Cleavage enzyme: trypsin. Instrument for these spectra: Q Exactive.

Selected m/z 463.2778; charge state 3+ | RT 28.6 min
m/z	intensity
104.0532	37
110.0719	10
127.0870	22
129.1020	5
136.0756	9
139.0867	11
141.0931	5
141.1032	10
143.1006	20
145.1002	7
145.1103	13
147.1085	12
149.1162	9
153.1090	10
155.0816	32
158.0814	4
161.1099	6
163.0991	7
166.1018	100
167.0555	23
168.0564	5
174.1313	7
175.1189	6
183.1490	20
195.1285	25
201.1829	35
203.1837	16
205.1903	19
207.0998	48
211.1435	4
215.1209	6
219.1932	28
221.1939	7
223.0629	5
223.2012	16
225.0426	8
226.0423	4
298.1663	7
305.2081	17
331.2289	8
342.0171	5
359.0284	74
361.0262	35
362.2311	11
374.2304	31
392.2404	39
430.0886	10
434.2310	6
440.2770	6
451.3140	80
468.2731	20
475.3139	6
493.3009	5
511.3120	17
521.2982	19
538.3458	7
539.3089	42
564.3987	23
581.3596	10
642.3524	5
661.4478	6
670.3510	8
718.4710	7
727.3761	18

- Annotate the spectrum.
  451.3140	y(1) +K[+304.2054]
564.3987	y(2) +L
661.4478	y(3) +P
331.2289	y(3)++
718.4710	y(4) +G
670.3510	b(3) +[+304.2054]-AFM[+15.9949]
727.3761	b(4) +G
642.3524	a(3)
104.0532	imm(M)
305.2081	tag ion

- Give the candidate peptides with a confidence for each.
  {"[+304.2054]-AFM[+15.9949]GPLK[+304.2054]": 0.90}

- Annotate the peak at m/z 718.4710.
  The ion y(4) gives the peak at m/z 718.4710; it corresponds to the last 4 residues (GPLK), charge 1+.

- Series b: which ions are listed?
  b3 and b4.